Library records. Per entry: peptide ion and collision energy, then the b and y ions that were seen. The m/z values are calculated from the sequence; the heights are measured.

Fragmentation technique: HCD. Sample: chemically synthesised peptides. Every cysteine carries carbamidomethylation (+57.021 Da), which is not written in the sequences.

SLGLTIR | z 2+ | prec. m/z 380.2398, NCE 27
175.119 5 y1+
201.123 13 b2+
258.145 5 b3+
288.203 1 y2+
371.229 1 b4+
389.251 9 y3+
502.335 6 y4+
559.356 100 y5+
672.440 1 y6+

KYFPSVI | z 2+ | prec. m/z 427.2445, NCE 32
132.102 100 y1+
231.170 20 y2+
292.166 22 b2+
415.255 12 y4+
439.234 32 b3+
562.324 8 y5+
623.319 22 b5+
722.387 28 b6+

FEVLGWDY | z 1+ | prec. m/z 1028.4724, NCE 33
182.081 1 y1+
277.118 100 b2+
297.108 12 y2+
376.187 54 b3+
483.187 5 y3+
489.271 3 b4+
540.209 2 y4+
546.292 5 b5+
653.293 4 y5+
732.372 4 b6+
847.398 2 b7+

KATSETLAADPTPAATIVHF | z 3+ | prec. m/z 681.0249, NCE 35
166.086 50 y1+
200.139 9 b2+
301.187 6 b3+
303.145 100 y2+
366.200 3 b7++
388.219 3 b4+
401.719 9 b8++
402.214 33 y3+
428.240 80 y8++
515.298 11 y4+
517.262 12 b5+
543.277 5 b11++
616.345 19 y5+
618.309 22 b6+
687.382 30 y6+
731.393 45 b7+
758.420 30 y7+
802.430 37 b8+
855.472 78 y8+
873.468 25 b9+
938.494 5 b19++
988.495 70 b10+
1053.573 9 y10+
1186.595 6 b12+

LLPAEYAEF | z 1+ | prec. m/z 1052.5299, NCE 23
395.265 2 b4+
524.308 11 b5+
529.229 3 y4+
658.272 4 y5+
687.371 23 b6+
758.408 32 b7+
826.362 100 y7+
887.451 37 b8+
939.446 2 y8+

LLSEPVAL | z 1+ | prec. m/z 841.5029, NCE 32
203.139 8 y2+
227.175 23 b2+
302.207 6 y3+
314.207 11 b3+
399.260 100 y4+
443.250 9 b4+
540.303 5 b5+
639.371 5 b6+
710.408 5 b7+

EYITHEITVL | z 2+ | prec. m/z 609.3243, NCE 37
132.102 100 y1+
231.170 30 y2+
293.113 25 b2+
644.304 33 b5+
773.346 90 b6+
886.430 36 b7+
987.478 20 b8+